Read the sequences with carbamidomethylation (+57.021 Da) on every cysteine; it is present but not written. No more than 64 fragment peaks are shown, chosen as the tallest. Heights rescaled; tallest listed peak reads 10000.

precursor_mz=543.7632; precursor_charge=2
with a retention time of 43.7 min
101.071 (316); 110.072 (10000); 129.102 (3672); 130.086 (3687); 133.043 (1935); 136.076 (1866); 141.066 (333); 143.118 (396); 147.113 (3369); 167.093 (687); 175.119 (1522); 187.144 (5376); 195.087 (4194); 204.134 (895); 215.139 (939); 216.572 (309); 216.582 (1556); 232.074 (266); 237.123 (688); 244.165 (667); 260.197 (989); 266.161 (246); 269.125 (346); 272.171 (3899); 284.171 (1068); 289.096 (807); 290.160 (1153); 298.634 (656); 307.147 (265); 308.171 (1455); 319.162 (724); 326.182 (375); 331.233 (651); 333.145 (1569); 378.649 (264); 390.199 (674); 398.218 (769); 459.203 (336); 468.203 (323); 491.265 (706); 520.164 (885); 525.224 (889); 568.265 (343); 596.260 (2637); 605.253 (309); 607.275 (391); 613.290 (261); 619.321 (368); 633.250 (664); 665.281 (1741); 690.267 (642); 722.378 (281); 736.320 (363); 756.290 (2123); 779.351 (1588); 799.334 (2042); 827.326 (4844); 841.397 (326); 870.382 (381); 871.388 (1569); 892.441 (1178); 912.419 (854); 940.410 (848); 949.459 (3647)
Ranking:
1. HGICGACAIK [99%]
Modified residues: only the fixed ones
Molecular formula: C44H75N15O13S2
Calculated mass: 1085.5110 Da
Precursor mass error: +0.8 ppm
Bond coverage: 9 of 9
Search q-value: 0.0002
Precursor neutral mass: 1085.512 Da
Fragment matches:
101.071 (316) ?; 110.072 (10000) imm. H; 129.102 (3672) y1-H2O; 130.086 (3687) y1-NH3; 133.043 (1935) imm. C(cam); 136.076 (1866) ?; 141.066 (333) ?; 143.118 (396) ?; 147.113 (3369) y1; 167.093 (687) a2; 175.119 (1522) ?; 187.144 (5376) ?; 195.087 (4194) b2; 204.134 (895) ?; 215.139 (939) ?; 216.572 (309) ?; 216.582 (1556) ?; 232.074 (266) internal AC; 237.123 (688) ?; 244.165 (667) ?; 260.197 (989) y2; 266.161 (246) ?; 269.125 (346) ?; 272.171 (3899) ?; 284.171 (1068) ?; 289.096 (807) internal CGA; 290.160 (1153) b3-H2O; 298.634 (656) b6++; 307.147 (265) ?; 308.171 (1455) b3; 319.162 (724) ?; 326.182 (375) ?; 331.233 (651) y3; 333.145 (1569) ?; 378.649 (264) b7++; 390.199 (674) ?; 398.218 (769) ?; 459.203 (336) ?; 468.203 (323) b4; 491.265 (706) y4; 520.164 (885) ?; 525.224 (889) b5; 568.265 (343) a6; 596.260 (2637) b6; 605.253 (309) ?; 607.275 (391) ?; 613.290 (261) ?; 619.321 (368) y6; 633.250 (664) ?; 665.281 (1741) ?; 690.267 (642) ?; 722.378 (281) ?; 736.320 (363) ?; 756.290 (2123) b7; 779.351 (1588) y7; 799.334 (2042) a8; 827.326 (4844) b8; 841.397 (326) ?; 870.382 (381) ?; 871.388 (1569) ?; 892.441 (1178) y8; 912.419 (854) a9; 940.410 (848) b9; 949.459 (3647) y9

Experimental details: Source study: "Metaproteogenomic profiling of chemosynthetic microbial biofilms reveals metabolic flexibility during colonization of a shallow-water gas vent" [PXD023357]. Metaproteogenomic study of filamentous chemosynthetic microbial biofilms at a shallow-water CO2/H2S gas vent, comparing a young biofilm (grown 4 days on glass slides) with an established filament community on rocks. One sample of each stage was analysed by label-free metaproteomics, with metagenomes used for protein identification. Conditions of this sample: organism: microbial mat metagenome (Epsilon- and Gammaproteobacteria); material: filamentous microbial biofilm; setting: shallow-water marine gas vent, about 3 m depth; extract: total protein, Laemmli buffer and urea, in-gel trypsin digest; method: label-free nanoLC-MS/MS, C18, Q Exactive HF, data-dependent acquisition. The digestion used trypsin.